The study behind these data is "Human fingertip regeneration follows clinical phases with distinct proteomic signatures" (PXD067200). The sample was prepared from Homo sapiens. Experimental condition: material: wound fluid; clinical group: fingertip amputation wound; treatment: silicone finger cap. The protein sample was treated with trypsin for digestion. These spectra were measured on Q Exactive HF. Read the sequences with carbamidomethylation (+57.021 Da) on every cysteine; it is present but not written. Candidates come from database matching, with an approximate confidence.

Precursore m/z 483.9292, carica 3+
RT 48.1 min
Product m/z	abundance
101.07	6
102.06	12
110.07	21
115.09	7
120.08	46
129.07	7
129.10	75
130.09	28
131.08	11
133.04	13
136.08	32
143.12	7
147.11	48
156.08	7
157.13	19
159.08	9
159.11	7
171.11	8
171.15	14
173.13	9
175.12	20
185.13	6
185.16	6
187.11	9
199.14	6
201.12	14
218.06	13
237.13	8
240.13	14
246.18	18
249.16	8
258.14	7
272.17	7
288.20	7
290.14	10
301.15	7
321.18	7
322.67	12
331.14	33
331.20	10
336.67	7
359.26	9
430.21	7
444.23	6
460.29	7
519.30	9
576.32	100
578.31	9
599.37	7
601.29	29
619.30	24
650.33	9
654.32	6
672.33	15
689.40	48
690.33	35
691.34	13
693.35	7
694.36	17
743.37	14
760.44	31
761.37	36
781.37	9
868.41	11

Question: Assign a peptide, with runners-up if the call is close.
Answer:
- KSTSGGTAALGCLVK, 99%

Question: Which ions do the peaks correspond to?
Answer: y1-H2O 129.10; y1-NH3 130.09; imm C(cam) 133.04; y1 147.11; y2 246.18; b7-H2O^2 301.15; int LGC 331.14; b8-H2O^2 336.67; y3 359.26; int GCLV 430.21; y4 519.30; y5 576.32; b7-H2O 601.29; b7 619.30; b8-H2O 672.33; y6 689.40; b9-H2O 743.37; y7 760.44; b9 761.37

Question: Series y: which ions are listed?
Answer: y1, y2, y3, y4, y5, y6 and y7.